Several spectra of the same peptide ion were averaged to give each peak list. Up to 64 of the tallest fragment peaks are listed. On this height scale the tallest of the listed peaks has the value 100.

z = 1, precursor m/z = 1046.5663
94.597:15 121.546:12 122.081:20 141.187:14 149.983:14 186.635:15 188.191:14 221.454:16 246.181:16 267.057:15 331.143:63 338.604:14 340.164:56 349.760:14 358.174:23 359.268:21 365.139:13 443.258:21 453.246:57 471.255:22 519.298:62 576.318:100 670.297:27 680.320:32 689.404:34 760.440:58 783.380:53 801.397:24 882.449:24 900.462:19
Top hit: GGTAALGC(+57.02)LVK
Conf.: firm, 99%
Modifications: carbamidomethylation on C8
Elemental formula: C44H79N13O14S
Monoisotopic mass: 1045.5590 Da
Share of listed intensity explained: 76%
Annotation:
576.318	y5
331.143	internal-LGC(+57.02)
519.298	y4
760.440	y7
453.246	b6-H2O
340.164	b5-H2O
783.380	b9-H2O
689.404	y6
670.297	b8-H2O
882.449	b10-H2O
801.397	b9
358.174	b5
471.255	b6
359.268	y3
443.258	a6
900.462	b10
246.181	y2

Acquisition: Peptides were fragmented with HCD.